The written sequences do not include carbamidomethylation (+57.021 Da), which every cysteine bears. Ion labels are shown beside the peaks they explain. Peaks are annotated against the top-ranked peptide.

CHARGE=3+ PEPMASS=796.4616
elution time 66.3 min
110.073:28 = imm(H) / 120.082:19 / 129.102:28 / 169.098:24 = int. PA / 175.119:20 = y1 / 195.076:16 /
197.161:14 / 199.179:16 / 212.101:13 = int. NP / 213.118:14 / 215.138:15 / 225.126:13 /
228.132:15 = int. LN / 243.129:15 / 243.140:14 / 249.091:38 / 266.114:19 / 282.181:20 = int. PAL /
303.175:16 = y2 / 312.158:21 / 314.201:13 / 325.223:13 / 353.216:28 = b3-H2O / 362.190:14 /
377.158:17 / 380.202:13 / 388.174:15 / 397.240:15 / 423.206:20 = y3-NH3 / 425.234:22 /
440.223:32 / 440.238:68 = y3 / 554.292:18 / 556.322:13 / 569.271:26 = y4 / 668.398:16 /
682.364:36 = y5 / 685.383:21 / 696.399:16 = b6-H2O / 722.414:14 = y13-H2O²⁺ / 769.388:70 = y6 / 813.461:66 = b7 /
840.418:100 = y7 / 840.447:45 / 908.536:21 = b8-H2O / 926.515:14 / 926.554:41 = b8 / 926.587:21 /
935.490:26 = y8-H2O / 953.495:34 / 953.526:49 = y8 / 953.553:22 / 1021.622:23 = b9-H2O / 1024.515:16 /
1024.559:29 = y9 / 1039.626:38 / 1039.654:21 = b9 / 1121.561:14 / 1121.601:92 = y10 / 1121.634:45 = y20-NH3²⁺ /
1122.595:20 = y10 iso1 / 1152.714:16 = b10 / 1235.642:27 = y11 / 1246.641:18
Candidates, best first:
  KIELETVLLLNPALASLEHQR, probability 99%
Mods: none
Chemical formula: C107H183N29O32
Calculated mass: 2386.3584 Da
Mass error: +1.9 ppm
Matched intensity: 59%
Cleavages seen: 14 of 20
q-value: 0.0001
Neutral mass: 2386.363 Da
Residues the ladder does not order: K1-V7

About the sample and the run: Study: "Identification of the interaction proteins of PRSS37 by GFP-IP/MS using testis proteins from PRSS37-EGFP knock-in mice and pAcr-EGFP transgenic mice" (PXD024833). Taxon: Mus musculus. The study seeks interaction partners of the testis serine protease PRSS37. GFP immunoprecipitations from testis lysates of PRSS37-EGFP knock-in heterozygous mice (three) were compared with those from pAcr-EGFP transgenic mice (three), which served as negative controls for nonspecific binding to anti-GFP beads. Sample details: material: testis; genotype: PRSS37-EGFP knock-in heterozygous; extract: anti-GFP immunoprecipitation. Proteolysis: trypsin. The mass spectrometer was TripleTOF 5600.